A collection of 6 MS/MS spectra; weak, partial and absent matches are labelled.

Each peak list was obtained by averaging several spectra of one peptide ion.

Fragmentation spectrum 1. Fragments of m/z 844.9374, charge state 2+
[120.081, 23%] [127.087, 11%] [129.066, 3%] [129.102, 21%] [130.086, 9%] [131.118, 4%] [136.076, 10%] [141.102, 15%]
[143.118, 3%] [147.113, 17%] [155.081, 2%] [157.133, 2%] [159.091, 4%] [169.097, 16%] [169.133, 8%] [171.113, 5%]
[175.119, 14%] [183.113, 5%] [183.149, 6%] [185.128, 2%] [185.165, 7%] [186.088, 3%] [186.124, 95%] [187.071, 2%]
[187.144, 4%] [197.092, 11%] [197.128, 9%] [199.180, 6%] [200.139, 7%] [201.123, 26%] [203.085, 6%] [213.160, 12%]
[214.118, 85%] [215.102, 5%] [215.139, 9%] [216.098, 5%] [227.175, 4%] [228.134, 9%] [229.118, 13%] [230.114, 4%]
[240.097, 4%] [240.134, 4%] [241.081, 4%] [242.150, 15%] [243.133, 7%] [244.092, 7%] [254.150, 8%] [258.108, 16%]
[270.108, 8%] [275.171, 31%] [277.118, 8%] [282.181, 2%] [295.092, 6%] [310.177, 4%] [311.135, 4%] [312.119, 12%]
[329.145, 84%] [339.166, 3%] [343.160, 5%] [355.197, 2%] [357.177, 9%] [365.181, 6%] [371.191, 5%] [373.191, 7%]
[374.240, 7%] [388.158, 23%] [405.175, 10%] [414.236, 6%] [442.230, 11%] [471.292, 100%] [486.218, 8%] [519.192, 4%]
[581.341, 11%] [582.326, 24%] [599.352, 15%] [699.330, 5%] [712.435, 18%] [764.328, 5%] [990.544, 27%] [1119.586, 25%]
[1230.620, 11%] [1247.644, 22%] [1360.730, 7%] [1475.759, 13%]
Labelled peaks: 147.11 y1 +K | 275.17 y3 +GA | 374.24 y4 +V | 471.29 y5 +P | 599.35 y6 +Q | 712.44 y7 +I | 990.54 y9 +FM | 1119.59 y10 +E | 1247.64 y11 +Q | 1360.73 y12 +I | 1475.76 y13 +D | 214.12 b2 +NV | 329.15 b3 +D | 442.23 b4 +I | 699.33 b6 +QE | 129.10 y1-18 | 130.09 y1-17 | 200.14 y2-18 | 201.12 y2-17 | 582.33 y6-17 | 1230.62 y11-17 | 197.09 b2-17 | 311.14 b3-18 | 312.12 b3-17 | 186.12 a2 | 414.24 a4 | 129.07 internal GA | 169.13 internal PV-28 | 197.13 internal PV | 215.10 internal VD | 228.13 internal VGA | 229.12 internal DI | 230.11 internal QE-28 | 240.10 internal QE-18 | 242.15 internal IQ | 254.15 internal PVG | 258.11 internal QE | 277.12 internal EF | 357.18 internal DIQ | 371.19 internal IQE | 373.19 internal MIQ | 405.18 internal QEF | 486.22 internal DIQE | 120.08 imm. F
Candidate: NVDIQEFMIQPVGAK - confident, 99%

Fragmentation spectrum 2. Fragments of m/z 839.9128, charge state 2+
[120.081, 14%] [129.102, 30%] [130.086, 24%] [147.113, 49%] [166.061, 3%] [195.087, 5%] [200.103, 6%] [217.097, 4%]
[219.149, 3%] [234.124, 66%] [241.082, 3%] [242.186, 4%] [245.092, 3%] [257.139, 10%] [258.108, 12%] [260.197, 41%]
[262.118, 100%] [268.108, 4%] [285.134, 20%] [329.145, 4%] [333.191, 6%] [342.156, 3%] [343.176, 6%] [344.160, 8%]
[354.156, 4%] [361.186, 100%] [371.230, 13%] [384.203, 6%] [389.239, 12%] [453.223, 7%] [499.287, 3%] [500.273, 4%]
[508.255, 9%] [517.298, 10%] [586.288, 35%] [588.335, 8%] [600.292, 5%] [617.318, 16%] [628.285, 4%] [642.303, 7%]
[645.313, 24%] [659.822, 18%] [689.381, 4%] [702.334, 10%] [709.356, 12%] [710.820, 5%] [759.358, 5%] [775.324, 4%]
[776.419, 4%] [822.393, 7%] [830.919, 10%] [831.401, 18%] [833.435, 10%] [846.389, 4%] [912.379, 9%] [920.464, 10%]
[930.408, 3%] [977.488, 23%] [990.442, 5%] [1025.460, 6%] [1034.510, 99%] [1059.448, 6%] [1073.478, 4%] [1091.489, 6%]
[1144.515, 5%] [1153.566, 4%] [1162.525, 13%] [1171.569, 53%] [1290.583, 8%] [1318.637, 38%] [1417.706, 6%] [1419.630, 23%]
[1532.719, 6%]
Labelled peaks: 147.11 y1 +K | 260.20 y2 +I | 389.24 y3 +E | 517.30 y4 +Q | 588.34 y5 +A | 689.38 y6 +T | 776.42 y7 +S | 833.44 y8 +G | 920.46 y9 +S | 977.49 y10 +G | 1034.51 y11 +G | 1171.57 y12 +H | 586.29 y12^2+ | 1318.64 y13 +F | 659.82 y13^2+ | 1417.71 y14 +V | 709.36 y14^2+ | 262.12 b2 +NF | 361.19 b3 +V | 508.26 b4 +F | 645.31 b5 +H | 702.33 b6 +G | 759.36 b7 +G | 846.39 b8 +S | 990.44 b10 +GS | 1091.49 b11 +T | 1162.53 b12 +A | 1290.58 b13 +Q | 1419.63 b14 +E | 1532.72 b15 +I | 129.10 y1-18 | 130.09 y1-17 | 242.19 y2-18 | 371.23 y3-18 | 499.29 y4-18 | 500.27 y4-17 | 1153.57 y12-18 | 245.09 b2-17 | 343.18 b3-18 | 344.16 b3-17 | 628.29 b5-17 | 1073.48 b11-18 | 1144.52 b12-18 | 234.12 a2 | 333.19 a3 | 617.32 a5 | 831.40 parent-17^2+ | 195.09 internal HG | 200.10 internal AQ | 257.14 internal FH-28 | 258.11 internal QE | 285.13 internal FH | 329.15 internal AQE | 342.16 internal FHG | 384.20 internal VFH | 120.08 imm. F
Candidate: NFVFHGGSGSTAQEIK - confident, 99%

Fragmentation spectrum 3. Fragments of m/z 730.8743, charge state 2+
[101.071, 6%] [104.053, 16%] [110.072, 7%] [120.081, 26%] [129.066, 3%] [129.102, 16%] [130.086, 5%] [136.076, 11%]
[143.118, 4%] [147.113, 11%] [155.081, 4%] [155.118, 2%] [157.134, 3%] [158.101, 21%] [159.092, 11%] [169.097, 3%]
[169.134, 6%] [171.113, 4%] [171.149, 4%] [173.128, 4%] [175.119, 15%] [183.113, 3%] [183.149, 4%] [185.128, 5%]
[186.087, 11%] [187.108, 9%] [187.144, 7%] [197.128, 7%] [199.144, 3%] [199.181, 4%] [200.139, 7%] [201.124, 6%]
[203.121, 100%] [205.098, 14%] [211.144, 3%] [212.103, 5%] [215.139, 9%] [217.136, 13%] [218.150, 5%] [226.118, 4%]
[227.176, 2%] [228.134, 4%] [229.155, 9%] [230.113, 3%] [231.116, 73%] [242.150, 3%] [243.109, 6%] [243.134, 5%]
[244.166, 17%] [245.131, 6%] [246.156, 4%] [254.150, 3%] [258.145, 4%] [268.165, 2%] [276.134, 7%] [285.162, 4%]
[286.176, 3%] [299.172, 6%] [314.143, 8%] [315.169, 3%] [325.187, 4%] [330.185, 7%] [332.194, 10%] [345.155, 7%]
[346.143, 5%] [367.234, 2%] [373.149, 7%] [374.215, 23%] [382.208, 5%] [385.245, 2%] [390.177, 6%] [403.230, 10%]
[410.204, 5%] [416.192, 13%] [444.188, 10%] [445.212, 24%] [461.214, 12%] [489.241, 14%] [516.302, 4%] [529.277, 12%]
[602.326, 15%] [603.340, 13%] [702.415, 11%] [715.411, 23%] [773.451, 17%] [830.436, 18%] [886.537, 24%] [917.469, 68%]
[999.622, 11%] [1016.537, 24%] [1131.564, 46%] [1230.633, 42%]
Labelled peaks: 175.12 y1 +R | 246.16 y2 +A | 374.22 y3 +Q | 489.24 y4 +D | 602.33 y5 +L | 715.41 y6 +L | 830.44 y7 +D | 917.47 y8 +S | 1016.54 y9 +V | 1131.56 y10 +D | 1230.63 y11 +V | 231.12 b2 +MV | 330.19 b3 +V | 445.21 b4 +D | 203.12 a2 | 169.10 internal VS-18 | 171.15 internal VV-28 | 187.11 internal VS | 199.14 internal VV | 199.18 internal LL-28 | 227.18 internal LL | 101.07 imm. Q | 104.05 imm. M
Candidate: MVVDVSDLLDQAR - confident, 99%

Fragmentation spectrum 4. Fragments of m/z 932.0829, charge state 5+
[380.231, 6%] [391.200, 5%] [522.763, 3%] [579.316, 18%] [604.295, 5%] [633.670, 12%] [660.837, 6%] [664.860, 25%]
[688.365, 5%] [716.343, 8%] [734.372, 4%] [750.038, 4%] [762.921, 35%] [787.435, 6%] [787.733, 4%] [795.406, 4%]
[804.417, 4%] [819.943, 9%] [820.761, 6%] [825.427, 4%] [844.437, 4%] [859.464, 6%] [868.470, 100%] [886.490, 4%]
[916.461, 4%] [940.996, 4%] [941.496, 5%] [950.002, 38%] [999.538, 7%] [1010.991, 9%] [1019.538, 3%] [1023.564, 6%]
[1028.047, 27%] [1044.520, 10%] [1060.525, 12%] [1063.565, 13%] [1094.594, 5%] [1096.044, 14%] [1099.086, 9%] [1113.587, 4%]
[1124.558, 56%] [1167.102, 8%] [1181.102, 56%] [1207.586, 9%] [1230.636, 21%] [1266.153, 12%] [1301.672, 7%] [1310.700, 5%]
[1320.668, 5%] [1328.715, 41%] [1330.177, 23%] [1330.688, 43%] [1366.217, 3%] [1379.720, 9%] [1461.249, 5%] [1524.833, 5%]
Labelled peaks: 688.37 y6 | 787.44 y7 +V | 1023.56 y9 +HV | 1094.59 y10 +A | 1328.72 y12 +PH | 664.86 y12^2+ | 1524.83 y14 +PV | 762.92 y14^2+ | 819.94 y15^2+ +N | 868.47 y16^2+ +P | 579.32 y16^3+ | 950.00 y17^2+ +Y | 633.67 y17^3+ | 999.54 y18^2+ +V | 1028.05 y19^2+ +G | 1063.57 y20^2+ +A | 1099.09 y21^2+ +A | 716.34 b6 | 916.46 b8 +SI | 1044.52 b10 +GA | 522.76 b10^2+ | 1207.59 b11 +Y | 604.30 b11^2+ | 1320.67 b12 +L | 660.84 b12^2+ | 734.37 b13^2+ +F | 1010.99 b18^2+ | 1060.53 b19^2+ +V | 1096.04 b20^2+ +A | 1124.56 b21^2+ +G | 750.04 b21^3+ | 1181.10 b22^2+ +L | 787.73 b22^3+ | 1230.64 b23^2+ +V | 820.76 b23^3+ | 1266.15 b24^2+ +A | 844.44 b24^3+ | 1301.67 b25^2+ +A | 1330.18 b26^2+ +G | 1379.72 b27^2+ +V | 1461.25 b28^2+ +Y | 1310.70 y12-18 | 859.46 y16-18^2+ | 941.00 y17-18^2+ | 941.50 y17-17^2+ | 1019.54 y19-17^2+ | 391.20 internal AGVY | 1330.69 b26^2+ isotope
Candidate: MREIADSIGAYLFVDMAHVAGLVAAGVYPNPVPHAHVVTTTTHK - confident, 99%

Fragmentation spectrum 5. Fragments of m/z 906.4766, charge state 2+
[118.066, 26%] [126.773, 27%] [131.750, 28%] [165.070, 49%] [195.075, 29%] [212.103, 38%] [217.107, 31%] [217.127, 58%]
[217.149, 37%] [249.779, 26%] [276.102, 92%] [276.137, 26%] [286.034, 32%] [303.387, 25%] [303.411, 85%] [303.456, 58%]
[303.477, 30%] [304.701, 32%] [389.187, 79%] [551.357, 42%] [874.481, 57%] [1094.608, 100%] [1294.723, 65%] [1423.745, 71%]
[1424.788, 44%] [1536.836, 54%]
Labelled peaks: 551.36 y4 | 1094.61 y9 | 1294.72 y11 +SL | 1423.75 y12 +E | 1536.84 y13 +I | 276.10 b2 +M[Oxidation]Q | 389.19 b3 +I | 212.10 b2-64 | 874.48 parent-64^2+
Candidate: M[Oxidation]QIESLTEELAYLKK - fairly confident, 90%

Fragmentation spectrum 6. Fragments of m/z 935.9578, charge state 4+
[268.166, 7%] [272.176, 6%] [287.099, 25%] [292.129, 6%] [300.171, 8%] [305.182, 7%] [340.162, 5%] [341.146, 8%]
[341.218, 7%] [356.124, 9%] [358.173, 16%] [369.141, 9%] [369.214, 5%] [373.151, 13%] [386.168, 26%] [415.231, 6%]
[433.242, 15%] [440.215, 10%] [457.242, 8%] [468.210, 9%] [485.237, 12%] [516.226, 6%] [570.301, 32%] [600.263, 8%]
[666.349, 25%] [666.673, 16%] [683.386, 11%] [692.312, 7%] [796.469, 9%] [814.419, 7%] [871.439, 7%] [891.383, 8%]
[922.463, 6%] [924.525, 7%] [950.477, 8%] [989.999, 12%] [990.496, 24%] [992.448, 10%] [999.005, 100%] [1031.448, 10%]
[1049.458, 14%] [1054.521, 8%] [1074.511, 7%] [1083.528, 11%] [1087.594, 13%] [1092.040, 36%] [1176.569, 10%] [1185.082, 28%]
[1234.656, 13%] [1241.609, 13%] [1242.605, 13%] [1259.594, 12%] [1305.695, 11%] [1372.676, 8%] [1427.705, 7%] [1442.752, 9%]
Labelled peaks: 305.18 y3 +GTK | 433.24 y4 +Q | 570.30 y5 +H | 683.39 y6 +I | 796.47 y7 +L | 924.53 y8 +Q | 1087.59 y9 +Y | 1234.66 y10 +F | 1305.70 y11 +A | 1442.75 y12 +H | 814.42 y14^2+ +GQ | 871.44 y15^2+ +N | 950.48 y17^2+ +GT | 999.01 y18^2+ +P | 1092.04 y20^2+ +GE | 1185.08 y21^2+ +W | 1241.61 y22^2+ +I | 287.10 b3 +N[Deamidated]GN | 386.17 b4 +V | 485.24 b5 +V | 600.26 b6 +D | 891.38 b8 +YQ | 1049.46 b10 +TG | 1259.59 b12 +PI | 1372.68 b13 +I | 415.23 y4-18 | 990.00 y18-18^2+ | 990.50 y18-17^2+ | 1054.52 y19-18^2+ | 1083.53 y20-17^2+ | 1176.57 y21-17^2+ | 369.14 b4-17 | 468.21 b5-17 | 1031.45 b10-18 | 358.17 a4 | 457.24 a5 | 268.17 internal GPI | 272.18 internal IW-28 | 292.13 internal YQ | 300.17 internal IW | 341.15 internal GEPG | 369.21 internal TGPI | 373.15 internal WGE
Candidate: N[Deamidated]GNVVDYQTGPIIWGEPGTNGQHAFYQLIHQGTK - leaning, 80% or NGN[Deamidated]VVDYQTGPIIWGEPGTNGQHAFYQLIHQGTK - doubtful, 20%

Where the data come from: Sample organism: Escherichia coli. Spectra were acquired by HCD fragmentation.